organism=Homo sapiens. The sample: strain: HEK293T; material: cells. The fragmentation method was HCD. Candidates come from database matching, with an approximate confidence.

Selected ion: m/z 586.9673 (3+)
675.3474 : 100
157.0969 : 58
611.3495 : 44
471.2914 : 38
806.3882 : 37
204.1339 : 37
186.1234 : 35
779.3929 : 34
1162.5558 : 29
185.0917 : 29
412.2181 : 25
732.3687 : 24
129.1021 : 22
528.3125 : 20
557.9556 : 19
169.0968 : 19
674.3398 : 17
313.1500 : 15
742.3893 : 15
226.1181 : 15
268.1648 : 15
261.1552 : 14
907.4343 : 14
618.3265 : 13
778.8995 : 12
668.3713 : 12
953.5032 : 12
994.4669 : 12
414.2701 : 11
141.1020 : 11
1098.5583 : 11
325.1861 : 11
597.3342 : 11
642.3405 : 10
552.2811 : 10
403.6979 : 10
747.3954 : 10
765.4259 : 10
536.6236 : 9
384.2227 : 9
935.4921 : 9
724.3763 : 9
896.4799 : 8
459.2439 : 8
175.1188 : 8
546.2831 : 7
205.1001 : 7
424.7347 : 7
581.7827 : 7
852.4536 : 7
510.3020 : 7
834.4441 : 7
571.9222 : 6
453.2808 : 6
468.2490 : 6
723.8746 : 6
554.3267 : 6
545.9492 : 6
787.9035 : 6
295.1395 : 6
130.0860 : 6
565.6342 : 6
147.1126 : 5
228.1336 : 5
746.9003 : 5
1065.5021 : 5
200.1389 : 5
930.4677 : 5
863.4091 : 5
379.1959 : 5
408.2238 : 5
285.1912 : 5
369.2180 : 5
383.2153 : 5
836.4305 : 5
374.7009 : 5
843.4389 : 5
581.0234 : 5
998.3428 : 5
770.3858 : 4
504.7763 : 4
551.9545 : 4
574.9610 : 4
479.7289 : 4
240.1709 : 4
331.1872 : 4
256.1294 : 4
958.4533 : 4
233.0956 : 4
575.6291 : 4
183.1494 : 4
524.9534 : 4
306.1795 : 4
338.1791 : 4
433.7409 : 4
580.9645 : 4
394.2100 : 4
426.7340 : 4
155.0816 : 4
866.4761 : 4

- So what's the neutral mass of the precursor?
  (m/z − 1.00728) × 3 = 1757.880 Da.

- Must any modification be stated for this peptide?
  Yes. Reportable: oxidation on M12.

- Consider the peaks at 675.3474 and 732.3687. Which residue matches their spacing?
  Between the peaks lies a gap of 57.0213, matching glycine (G), for which the residue mass is 57.0215.

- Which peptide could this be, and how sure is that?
  SPQVKPASTMGM(ox)GPLGKG
Certainty: 98%

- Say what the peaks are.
  204.1339 is y2 | 261.1552 is y3 | 471.2914 is y5 | 528.3125 is y6 | 675.3474 is y7 | 338.1791 is y7++ | 732.3687 is y8 | 863.4091 is y9 | 674.3398 is y14++ | 723.8746 is y15++ | 787.9035 is y16++ | 836.4305 is y17++ | 557.9556 is y17+++ | 185.0917 is b2 | 313.1500 is b3 | 412.2181 is b4 | 896.4799 is b9 | 186.1234 is y2-H2O | 611.3495 is y7-CH4SO | 306.1795 is y7-CH4SO++ | 668.3713 is y8-CH4SO | 642.3405 is y14-CH4SO++ | 778.8995 is y16-H2O++ | 779.3929 is y16-NH3++ | 295.1395 is b3-H2O | 394.2100 is b4-H2O | 157.0969 is a2 | 384.2227 is a4 | 565.6342 is parent-CH4SO+++ | 580.9645 is parent-H2O+++ | 141.1020 is PA-CO internal | 155.0816 is GP internal | 169.0968 is PA internal | 200.1389 is QV-CO internal | 205.1001 is TM-CO internal | 226.1181 is PQ internal | 228.1336 is QV internal | 233.0956 is TM internal | 256.1294 is PAS internal | 268.1648 is GPL internal | 325.1861 is PQV internal | 453.2808 is PQVK internal | 724.3763 is y15++ 13C